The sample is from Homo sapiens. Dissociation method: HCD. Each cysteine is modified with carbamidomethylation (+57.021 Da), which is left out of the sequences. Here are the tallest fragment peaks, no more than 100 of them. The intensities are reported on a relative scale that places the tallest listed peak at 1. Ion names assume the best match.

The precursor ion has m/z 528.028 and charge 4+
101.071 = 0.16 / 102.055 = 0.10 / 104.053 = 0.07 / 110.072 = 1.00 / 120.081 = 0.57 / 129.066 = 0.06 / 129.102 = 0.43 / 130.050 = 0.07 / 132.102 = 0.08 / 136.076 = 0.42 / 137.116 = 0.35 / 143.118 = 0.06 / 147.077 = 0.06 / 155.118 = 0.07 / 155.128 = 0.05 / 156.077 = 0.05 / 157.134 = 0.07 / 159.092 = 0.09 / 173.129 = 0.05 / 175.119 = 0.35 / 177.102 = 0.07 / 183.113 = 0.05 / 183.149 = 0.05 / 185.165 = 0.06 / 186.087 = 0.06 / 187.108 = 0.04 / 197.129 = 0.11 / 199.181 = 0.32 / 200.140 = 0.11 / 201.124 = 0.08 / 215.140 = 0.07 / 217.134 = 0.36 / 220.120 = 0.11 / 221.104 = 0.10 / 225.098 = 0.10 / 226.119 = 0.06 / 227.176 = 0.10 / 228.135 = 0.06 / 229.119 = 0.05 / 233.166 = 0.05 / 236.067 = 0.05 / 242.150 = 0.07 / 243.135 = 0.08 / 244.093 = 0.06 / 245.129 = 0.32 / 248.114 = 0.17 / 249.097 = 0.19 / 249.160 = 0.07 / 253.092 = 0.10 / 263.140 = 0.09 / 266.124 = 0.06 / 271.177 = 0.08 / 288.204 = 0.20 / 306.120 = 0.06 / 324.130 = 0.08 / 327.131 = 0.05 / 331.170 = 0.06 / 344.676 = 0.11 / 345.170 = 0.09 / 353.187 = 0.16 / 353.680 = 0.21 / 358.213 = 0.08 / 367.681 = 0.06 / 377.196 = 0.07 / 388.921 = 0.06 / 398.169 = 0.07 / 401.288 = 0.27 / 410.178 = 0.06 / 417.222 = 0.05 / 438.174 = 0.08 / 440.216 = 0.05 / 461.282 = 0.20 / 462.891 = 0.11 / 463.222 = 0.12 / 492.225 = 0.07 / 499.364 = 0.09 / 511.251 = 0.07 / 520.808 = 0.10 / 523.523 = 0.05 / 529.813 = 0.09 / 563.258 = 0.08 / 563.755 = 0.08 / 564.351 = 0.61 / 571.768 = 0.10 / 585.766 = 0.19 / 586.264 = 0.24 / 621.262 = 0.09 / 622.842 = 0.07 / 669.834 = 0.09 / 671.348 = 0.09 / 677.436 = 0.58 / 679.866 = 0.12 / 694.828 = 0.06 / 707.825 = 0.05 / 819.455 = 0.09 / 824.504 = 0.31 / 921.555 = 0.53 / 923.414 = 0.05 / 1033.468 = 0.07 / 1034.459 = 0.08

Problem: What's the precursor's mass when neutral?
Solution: 2108.083 Da; that is (m/z − 1.00728) times 4.

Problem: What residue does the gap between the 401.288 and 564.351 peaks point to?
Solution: For a gap of 163.063, the match is tyrosine (Y), with residue mass 163.063.

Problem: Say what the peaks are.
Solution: 101.07 a1 | 102.06 imm(E) | 110.07 imm(H) | 120.08 imm(F) | 136.08 imm(Y) | 175.12 y1 | 186.09 internal-NA | 199.18 internal-II-CO | 200.14 internal-LN-CO | 215.14 internal-EL-CO | 217.13 internal-PF-CO | 225.10 internal-DH-CO | 227.18 internal-II | 228.14 internal-LN | 243.14 internal-EL | 245.13 internal-PF | 248.11 b2-H2O | 249.10 b2-NH3 | 253.09 internal-DH | 266.12 b2 | 271.18 y2-NH3 | 288.20 y2 | 324.13 internal-ADH | 358.21 internal-PFI | 367.68 b6-NH3++ | 377.20 b3-NH3 | 401.29 y3 | 438.17 internal-NADH | 461.28 y7++ | 492.23 b4-NH3 | 523.52 precursor-H2O++++ | 529.81 y8++ | 564.35 y4 | 585.77 b10-H2O++ | 586.26 b10-NH3++ | 621.26 b5-NH3 | 622.84 y10++ | 671.35 y11-NH3++ | 677.44 y5 | 679.87 y11++ | 707.83 b12-H2O++ | 824.50 y6 | 921.56 y7 | 1033.47 b9-H2O | 1034.46 b9-NH3

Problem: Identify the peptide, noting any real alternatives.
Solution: {"QHKDELNADHPFIYIIR": 0.99}

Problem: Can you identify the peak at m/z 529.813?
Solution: Peak m/z 529.813 -> y8++: the last 8 residues (HPFIYIIR), charge 2+.

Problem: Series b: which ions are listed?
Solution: b2.